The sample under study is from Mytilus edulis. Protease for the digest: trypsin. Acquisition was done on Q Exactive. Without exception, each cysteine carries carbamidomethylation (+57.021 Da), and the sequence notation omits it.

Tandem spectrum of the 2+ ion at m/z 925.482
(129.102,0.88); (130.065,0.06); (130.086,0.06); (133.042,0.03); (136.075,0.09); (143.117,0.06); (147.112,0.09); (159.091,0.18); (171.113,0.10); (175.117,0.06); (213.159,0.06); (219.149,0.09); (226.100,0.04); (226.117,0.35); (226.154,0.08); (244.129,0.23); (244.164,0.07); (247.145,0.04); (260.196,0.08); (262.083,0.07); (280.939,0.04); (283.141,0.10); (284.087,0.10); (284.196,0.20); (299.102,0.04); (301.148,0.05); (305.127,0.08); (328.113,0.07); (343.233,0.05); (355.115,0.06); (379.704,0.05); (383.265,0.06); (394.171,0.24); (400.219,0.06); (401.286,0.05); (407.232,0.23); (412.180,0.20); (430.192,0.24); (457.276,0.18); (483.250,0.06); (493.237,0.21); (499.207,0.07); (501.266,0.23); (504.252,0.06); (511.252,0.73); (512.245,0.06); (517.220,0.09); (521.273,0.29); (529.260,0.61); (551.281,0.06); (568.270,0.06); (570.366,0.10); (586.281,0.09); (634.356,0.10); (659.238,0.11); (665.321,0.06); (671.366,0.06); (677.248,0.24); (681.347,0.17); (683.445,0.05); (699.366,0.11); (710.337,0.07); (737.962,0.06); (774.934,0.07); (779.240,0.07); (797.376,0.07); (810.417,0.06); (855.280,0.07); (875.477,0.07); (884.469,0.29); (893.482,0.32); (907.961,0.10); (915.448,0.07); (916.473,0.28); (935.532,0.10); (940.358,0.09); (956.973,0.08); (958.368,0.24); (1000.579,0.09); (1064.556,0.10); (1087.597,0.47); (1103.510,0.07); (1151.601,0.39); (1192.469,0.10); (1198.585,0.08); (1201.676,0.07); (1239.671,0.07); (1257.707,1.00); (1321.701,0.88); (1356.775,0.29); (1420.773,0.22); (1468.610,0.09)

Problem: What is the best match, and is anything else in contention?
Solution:
- EGDKVGLSESTLLNM[Oxidation]LK (99%)

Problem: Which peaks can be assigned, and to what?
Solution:
147.112 y1
260.196 y2
407.232 y3
521.273 y4
634.356 y5
1064.556 y9
1151.601 y10
1321.701 y12
1420.773 y13
774.934 y14^2+
430.192 b4
529.260 b5
586.281 b6
699.366 b7
915.448 b9
1103.510 b11
129.102 y1-H2O
130.086 y1-NH3
343.233 y3-CH4SO
457.276 y4-CH4SO
504.252 y4-NH3
683.445 y6-CH4SO
1087.597 y10-CH4SO
1257.707 y12-CH4SO
1356.775 y13-CH4SO
284.087 b3-H2O
412.180 b4-H2O
511.252 b5-H2O
568.270 b6-H2O
681.347 b7-H2O
1198.585 b12-H2O
501.266 a5
671.366 a7
893.482 prec-CH4SO^2+
916.473 prec-H2O^2+
301.148 int GDK
400.219 int GDKV

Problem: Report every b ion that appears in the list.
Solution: b4, b5, b6, b7, b9 and b11.

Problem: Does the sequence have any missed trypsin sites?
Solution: 1 altogether: after K4.

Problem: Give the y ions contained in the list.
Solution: y1, y2, y3, y4, y5, y9, y10, y12, y13 and y14.

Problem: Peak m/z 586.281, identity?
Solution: The peak at m/z 586.281 is the ion b6, which here means the first 6 residues (EGDKVG), charge 1+.